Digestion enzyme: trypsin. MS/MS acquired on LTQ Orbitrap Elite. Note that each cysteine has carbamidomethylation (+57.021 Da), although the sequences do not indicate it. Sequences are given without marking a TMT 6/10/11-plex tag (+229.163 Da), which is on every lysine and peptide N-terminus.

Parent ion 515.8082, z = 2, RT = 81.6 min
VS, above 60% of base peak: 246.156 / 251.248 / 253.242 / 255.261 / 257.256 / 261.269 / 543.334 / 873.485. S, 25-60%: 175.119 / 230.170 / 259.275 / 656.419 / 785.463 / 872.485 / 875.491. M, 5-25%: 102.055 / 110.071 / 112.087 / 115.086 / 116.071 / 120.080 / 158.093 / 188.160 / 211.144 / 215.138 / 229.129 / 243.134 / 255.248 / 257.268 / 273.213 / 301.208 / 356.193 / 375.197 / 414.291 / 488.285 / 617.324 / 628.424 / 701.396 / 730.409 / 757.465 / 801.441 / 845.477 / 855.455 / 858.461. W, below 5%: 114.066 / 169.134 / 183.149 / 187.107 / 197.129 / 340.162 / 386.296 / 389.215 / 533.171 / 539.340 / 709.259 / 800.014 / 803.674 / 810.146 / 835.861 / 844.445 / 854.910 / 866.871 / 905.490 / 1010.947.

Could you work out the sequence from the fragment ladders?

Precursor: m/z 515.8082; charge: 2+; neutral mass: 1029.602 Da.

Beginning at water plus a proton (19.018), read the y ions from the C-terminus:
y1 175.119: +156.101 = R
y2 246.156: +71.037 = A
y3 375.197: +129.041 = E
y4 488.285: +113.088 = L/I
y5 617.324: +129.039 = E
y6 730.409: +113.085 = L/I
Between the last y ion and the whole peptide (MH+): 300.20 = A with the terminal +229.16

b series from the N-terminal end, starting value H+ (1.007):
b1 301.208: +300.201 = A with the terminal +229.16
b2 414.291: +113.083 = L/I
b3 543.334: +129.043 = E
b4 656.419: +113.085 = L/I
b5 785.463: +129.044 = E
Going from the last b ion to the whole peptide (MH+ minus water): 227.14 = a gap that fits A + R, or L/I + N, or Q + V (order open)

The spectrum is assigned to ALEIEAR, calculated mass 1029.602 Da. The masses do not tell L from I, so that choice is not read from the ladders.

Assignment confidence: 0.98
Ion assignments: 102.055 immonium E | 112.087 immonium R-NH3 | 158.093 y1-NH3 | 175.119 y1 | 229.129 y2-NH3 | 230.170 tag ion | 246.156 y2 | 273.213 a1 | 301.208 b1 | 375.197 y3 | 386.296 a2 | 414.291 b2 | 488.285 y4 | 543.334 b3 | 617.324 y5 | 628.424 a4 | 656.419 b4 | 730.409 y6 | 757.465 a5 | 785.463 b5